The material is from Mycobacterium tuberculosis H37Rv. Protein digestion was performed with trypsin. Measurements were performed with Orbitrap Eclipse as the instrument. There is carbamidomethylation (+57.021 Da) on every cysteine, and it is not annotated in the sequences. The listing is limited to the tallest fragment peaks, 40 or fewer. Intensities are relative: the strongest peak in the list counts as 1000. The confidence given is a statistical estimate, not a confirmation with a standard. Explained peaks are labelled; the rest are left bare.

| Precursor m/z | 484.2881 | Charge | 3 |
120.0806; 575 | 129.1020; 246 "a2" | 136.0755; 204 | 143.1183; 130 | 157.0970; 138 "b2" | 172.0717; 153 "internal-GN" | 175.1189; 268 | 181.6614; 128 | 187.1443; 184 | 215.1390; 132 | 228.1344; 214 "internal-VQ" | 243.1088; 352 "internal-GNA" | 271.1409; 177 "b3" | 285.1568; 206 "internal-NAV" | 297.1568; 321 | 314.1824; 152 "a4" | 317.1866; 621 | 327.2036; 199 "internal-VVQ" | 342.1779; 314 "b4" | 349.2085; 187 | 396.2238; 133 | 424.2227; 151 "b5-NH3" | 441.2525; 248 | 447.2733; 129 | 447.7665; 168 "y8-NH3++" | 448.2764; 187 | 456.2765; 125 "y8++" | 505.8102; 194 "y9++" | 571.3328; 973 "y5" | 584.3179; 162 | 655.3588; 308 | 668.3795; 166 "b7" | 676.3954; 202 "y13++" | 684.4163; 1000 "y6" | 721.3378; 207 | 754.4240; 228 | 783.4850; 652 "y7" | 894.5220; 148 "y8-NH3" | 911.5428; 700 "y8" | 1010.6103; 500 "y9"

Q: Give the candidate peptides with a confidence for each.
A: VGNAVVQVIGNRPK
Confidence: firm